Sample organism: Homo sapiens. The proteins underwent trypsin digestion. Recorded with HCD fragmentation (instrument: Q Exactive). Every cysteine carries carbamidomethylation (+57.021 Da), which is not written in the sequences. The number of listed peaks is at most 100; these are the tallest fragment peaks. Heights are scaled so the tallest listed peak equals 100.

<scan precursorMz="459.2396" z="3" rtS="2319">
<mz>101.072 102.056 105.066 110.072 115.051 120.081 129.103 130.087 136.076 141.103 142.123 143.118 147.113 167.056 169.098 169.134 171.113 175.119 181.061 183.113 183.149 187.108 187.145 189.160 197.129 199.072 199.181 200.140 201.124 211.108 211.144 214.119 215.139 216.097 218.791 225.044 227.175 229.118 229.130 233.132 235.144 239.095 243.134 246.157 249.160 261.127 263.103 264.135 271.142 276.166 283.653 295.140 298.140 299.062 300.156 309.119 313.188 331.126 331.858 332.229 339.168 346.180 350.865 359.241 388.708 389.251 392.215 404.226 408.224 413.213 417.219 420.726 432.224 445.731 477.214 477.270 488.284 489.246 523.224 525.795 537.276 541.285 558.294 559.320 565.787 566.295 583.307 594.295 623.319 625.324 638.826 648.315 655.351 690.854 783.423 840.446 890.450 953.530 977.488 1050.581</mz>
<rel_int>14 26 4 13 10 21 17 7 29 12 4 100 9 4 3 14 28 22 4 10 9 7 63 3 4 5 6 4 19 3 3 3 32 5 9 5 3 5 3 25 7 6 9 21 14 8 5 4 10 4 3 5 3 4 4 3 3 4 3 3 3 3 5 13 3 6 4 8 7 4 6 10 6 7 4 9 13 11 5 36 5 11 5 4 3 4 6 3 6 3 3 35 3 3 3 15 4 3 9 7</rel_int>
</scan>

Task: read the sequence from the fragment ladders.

Taking the precursor at m/z 459.2396 with its charge of 3+, we get a neutral mass of 1374.697 Da.

y ions: C-terminus first, starting mass water plus a proton (19.018):
y1 175.119: +156.101 = R
y2 246.157: +71.038 = A
y3 359.241: +113.084 = L/I
y4 488.284: +129.043 = E
y5 648.315: +160.031 = C(+57.02)
y 890.450: +242.135 = a gap that fits E + L/I, or K + N (order open)
y 977.488: +87.038 = S
From the last y ion to the intact peptide (MH+): 398.22 = a gap (residues unknown)

Here is the b series, read from the N-terminus and starting from a proton (1.007):
b2 171.113: +170.106 = a gap that fits A + V, or G + L/I (order open)
b3 300.156: +129.043 = E

Between the cleavages of b 300.156 and y 977.488, by the precursor mass: 99.07 = V

These singly charged ions give only part of the sequence: [170.106 Da]EVS[242.135 Da]CELAR. L = Leu or Ile.

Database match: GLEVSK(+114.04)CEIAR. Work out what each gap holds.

170.106: GL, 170.106 by calculation
242.135: K(+114.04), 242.138 by calculation
The peptide's calculated mass is 1374.693 Da.

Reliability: near certain, 99%
Assignments:
102.056  immonium E
143.118  a2
171.113  b2
175.119  y1
229.130  y2-NH3
246.157  y2
300.156  b3
359.241  y3
445.731  y6^2+
488.284  y4
489.246  y7^2+
558.294  int(EVSK(+114.04))
594.295  y9-H2O^2+
648.315  y5
890.450  y6
977.488  y7